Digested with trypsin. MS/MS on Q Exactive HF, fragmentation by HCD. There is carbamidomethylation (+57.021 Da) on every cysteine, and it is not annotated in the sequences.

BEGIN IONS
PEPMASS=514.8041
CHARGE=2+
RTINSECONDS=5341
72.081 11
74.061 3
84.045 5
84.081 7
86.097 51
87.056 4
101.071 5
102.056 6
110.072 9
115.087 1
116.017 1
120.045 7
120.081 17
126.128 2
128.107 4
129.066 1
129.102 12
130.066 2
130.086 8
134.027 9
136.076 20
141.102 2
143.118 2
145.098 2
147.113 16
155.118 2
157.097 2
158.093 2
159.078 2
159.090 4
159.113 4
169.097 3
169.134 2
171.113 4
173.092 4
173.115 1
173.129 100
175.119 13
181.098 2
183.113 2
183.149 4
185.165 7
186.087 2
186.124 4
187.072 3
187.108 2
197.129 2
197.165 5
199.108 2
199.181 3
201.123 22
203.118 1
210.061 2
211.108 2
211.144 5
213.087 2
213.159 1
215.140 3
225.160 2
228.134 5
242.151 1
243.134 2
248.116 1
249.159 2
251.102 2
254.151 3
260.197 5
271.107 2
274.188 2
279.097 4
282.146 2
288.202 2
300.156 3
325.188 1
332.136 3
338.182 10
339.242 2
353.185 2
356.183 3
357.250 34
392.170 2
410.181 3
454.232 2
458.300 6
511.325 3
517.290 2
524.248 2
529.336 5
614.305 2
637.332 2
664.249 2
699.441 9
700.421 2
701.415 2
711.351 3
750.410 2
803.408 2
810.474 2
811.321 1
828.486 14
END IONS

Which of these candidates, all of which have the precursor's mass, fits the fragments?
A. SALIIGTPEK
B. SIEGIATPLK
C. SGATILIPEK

B, that is, SIEGIATPLK.

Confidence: near certain, 99%
Fragment matches:
m/z 147.113: y1
m/z 260.197: y2
m/z 357.250: y3
m/z 458.300: y4
m/z 529.336: y5
m/z 699.441: y7
m/z 828.486: y8
m/z 201.123: b2
m/z 129.102: y1-H2O
m/z 130.086: y1-NH3
m/z 339.242: y3-H2O
m/z 511.325: y5-H2O
m/z 810.474: y8-H2O
m/z 183.113: b2-H2O
m/z 173.129: a2
m/z 143.118: internal GI-CO
m/z 145.098: internal AT-CO
m/z 159.078: internal EG-CO
m/z 171.113: internal GI
m/z 173.092: internal AT
m/z 181.098: internal TP-H2O
m/z 183.149: internal PL-CO
m/z 187.072: internal EG
m/z 199.108: internal TP
m/z 211.144: internal PL
m/z 215.140: internal IE-CO
m/z 242.151: internal GIA
m/z 243.134: internal IE
m/z 282.146: internal IEG-H2O
m/z 300.156: internal IEG
m/z 74.061: T immonium
m/z 84.045: E-H2O immonium
m/z 84.081: K-NH3 immonium
m/z 86.097: L/I immonium
m/z 102.056: E immonium